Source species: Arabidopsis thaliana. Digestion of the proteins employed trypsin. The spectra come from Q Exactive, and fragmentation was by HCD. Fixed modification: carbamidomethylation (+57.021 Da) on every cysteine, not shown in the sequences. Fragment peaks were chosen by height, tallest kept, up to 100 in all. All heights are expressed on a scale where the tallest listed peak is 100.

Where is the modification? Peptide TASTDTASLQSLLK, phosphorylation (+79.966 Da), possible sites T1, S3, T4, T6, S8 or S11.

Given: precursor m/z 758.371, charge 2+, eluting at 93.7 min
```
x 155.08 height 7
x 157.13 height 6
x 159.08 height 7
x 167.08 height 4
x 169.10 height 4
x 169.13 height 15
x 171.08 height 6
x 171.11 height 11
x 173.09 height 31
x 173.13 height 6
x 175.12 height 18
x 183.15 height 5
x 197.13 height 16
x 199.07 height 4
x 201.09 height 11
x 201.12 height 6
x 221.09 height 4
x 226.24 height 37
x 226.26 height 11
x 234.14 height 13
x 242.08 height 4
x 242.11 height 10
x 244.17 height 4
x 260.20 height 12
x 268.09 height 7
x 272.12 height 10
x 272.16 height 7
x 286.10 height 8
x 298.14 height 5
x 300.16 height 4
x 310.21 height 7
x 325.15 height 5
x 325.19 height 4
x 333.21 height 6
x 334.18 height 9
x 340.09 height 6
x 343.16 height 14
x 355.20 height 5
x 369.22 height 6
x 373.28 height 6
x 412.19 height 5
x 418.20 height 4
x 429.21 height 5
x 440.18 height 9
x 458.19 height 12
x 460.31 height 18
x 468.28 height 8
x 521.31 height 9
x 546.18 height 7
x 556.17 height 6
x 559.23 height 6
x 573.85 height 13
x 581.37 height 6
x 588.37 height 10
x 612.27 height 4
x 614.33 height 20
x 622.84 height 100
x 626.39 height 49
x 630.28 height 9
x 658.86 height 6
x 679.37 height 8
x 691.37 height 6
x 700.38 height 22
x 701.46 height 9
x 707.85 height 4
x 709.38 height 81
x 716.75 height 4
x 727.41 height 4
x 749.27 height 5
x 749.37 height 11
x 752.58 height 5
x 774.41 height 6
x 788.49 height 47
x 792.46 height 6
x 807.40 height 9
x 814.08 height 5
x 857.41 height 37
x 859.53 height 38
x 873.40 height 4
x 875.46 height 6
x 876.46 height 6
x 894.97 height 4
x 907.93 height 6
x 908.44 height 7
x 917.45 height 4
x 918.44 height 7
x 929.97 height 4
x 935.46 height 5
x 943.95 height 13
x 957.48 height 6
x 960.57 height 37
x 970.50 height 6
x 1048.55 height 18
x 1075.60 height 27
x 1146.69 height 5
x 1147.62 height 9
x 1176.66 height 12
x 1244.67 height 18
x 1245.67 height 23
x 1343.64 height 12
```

Compatible with b3 at 340.09 and y11 at 1176.66: S3. Not compatible: T4. What is seen for b2 at 173.09, y13²⁺ at 707.85 and y12 at 1343.64 fits S3 and does not fit T1. The site that agrees with y9 at 960.57, y10 at 1075.60 and y11 at 1176.66 is S3 and not T6. Modification site S3, peptide TAS[Phospho]TDTASLQSLLK.

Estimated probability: 99%
Fragment annotation: {"b2-H2O": 155.08, "b2": 173.09, "b3-H3PO4": 242.11, "y2": 260.20, "internal-ASL": 272.16, "b3": 340.09, "b4-H3PO4": 343.16, "y3": 373.28, "b5-H3PO4": 458.19, "y4": 460.31, "b5": 556.17, "b6-H3PO4": 559.23, "y5": 588.37, "b7-H3PO4": 630.28, "y13-H3PO4²⁺": 658.86, "y6": 701.46, "y13²⁺": 707.85, "p-H3PO4²⁺": 709.38, "p-H2O²⁺": 749.37, "y7": 788.49, "y8": 859.53, "y9": 960.57, "y10": 1075.60, "y11": 1176.66, "y12-H3PO4": 1245.67, "y12": 1343.64}